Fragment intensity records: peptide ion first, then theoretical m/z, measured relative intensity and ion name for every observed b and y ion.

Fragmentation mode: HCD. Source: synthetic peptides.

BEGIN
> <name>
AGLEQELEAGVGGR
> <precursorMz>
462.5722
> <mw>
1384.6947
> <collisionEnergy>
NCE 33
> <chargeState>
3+
mz, relative abundance, label
129.066, 100, b2
175.119, 42, y1
232.140, 14, y2
242.150, 46, b3
289.162, 27, y3
371.193, 6, b4
445.252, 3, y5
516.289, 12, y6
628.294, 24, b6
645.331, 100, y7
END

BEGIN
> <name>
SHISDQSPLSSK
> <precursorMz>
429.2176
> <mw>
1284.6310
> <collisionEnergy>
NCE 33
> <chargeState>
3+
mz, relative abundance, label
147.113, 20, y1
213.111, 1, b4(2+)
225.098, 100, b2
234.145, 23, y2
266.160, 37, y5(2+)
270.624, 1, b5(2+)
309.676, 2, y6(2+)
321.177, 76, y3
334.654, 1, b6(2+)
338.182, 61, b3
378.170, 1, b7(2+)
425.214, 18, b4
434.261, 38, y4
531.314, 93, y5
540.241, 47, b5
618.346, 18, y6
668.300, 24, b6
755.332, 4, b7
END

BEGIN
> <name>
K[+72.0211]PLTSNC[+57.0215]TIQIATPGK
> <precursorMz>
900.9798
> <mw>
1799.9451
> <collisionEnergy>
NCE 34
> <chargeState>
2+
mz, relative abundance, label
147.113, 22, y1
204.134, 18, y2
298.176, 18, b2
301.187, 100, y3
402.235, 20, y4
411.260, 39, b3
473.272, 14, y5
512.308, 7, b4
586.356, 8, y6
714.414, 5, y7
1088.577, 16, y10
END

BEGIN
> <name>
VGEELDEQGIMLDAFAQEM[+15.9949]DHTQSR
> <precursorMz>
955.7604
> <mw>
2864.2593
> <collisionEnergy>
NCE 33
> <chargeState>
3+
mz, relative abundance, label
157.097, 36, b2
175.119, 51, y1
262.151, 27, y2
286.140, 41, b3
390.210, 35, y3
415.182, 41, b4
491.257, 40, y4
628.316, 100, y5
718.815, 35, y12(2+)
743.343, 36, y6
772.336, 27, b7
898.391, 40, y15(2+)
983.443, 28, y17(2+)
1147.480, 33, y9
1218.517, 43, y10
1551.649, 31, y13
END